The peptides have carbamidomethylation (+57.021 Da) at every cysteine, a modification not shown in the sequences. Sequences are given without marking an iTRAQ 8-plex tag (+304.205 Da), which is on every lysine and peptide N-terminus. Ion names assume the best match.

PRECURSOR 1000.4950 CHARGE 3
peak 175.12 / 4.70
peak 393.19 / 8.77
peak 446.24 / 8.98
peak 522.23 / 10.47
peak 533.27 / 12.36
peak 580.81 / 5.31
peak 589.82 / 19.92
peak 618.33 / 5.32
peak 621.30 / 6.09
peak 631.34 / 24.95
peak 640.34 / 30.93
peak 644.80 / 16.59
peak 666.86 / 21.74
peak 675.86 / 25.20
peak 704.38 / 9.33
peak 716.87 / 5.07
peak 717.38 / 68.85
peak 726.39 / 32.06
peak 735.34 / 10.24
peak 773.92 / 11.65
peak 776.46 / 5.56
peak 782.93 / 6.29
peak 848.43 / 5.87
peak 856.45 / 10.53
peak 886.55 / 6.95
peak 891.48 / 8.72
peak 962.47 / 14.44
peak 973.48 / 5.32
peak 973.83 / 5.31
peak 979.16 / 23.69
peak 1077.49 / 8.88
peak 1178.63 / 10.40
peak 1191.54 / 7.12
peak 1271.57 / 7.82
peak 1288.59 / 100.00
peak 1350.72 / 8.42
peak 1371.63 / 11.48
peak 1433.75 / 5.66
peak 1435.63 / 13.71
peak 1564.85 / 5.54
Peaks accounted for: 175.12 -> y1 +R; 393.19 -> y2 +W(+31.99); 522.23 -> y3 +E; 621.30 -> y4 +V; 735.34 -> y5 +N; 848.43 -> y6 +L; 962.47 -> y7 +N; 1077.49 -> y8 +D; 1191.54 -> y9 +N; 1288.59 -> y10 +P; 644.80 -> y10++; 1435.63 -> y11 +M(+15.99); 776.46 -> b4; 891.48 -> b5 +D; 446.24 -> b5++; 533.27 -> b7++ +SS; 1178.63 -> b8 +L; 589.82 -> b8++; 640.34 -> b9++ +T; 1350.72 -> b10 +A; 675.86 -> b10++; 726.39 -> b11++ +T; 1564.85 -> b12 +L; 782.93 -> b12++; 856.45 -> b13++ +M(+15.99); 1271.57 -> y10-NH3; 1371.63 -> y11-CH4SO; 580.81 -> b8-H2O++; 631.34 -> b9-H2O++; 666.86 -> b10-H2O++; 1433.75 -> b11-H2O; 717.38 -> b11-H2O++; 773.92 -> b12-H2O++; 979.16 -> p-CH4SO+++
ID: RLSDDSSLTATLM(+15.99)PNDNLNVEW(+31.99)R 90%
Precursor neutral mass: 2998.463 Da | Order not fixed by the main ion series: R1-D4

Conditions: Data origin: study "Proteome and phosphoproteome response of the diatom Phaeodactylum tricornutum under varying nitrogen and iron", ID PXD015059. Organism: Phaeodactylum tricornutum. The protease here was trypsin. Spectra were acquired on LTQ Orbitrap Velos.